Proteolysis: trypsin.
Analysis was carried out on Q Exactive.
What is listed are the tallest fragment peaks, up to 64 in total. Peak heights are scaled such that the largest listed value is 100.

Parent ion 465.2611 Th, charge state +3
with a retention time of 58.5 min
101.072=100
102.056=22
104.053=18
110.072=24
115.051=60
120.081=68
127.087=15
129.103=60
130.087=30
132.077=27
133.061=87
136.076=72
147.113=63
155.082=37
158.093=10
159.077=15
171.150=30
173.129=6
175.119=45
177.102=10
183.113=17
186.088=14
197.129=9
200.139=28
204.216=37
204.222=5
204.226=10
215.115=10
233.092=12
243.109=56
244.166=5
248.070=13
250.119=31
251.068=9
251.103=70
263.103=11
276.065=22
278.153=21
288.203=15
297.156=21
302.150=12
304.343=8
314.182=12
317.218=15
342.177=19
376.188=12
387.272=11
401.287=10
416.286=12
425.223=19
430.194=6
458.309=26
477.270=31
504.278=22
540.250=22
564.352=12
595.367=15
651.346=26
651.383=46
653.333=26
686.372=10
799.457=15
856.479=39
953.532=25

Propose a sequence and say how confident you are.
GGQVVPGFGHAVLR - 99%

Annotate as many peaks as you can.
101.072,Q immonium
120.081,F immonium
115.051,b2
243.109,b3
175.119,y1
856.479,y8
477.270,y9++
458.309,y4
953.532,y9
110.072,H immonium
342.177,b4
799.457,y7
595.367,y5
288.203,y2
302.150,int(PGF)
314.182,a4
387.272,y3
215.115,a3
158.093,y1-NH3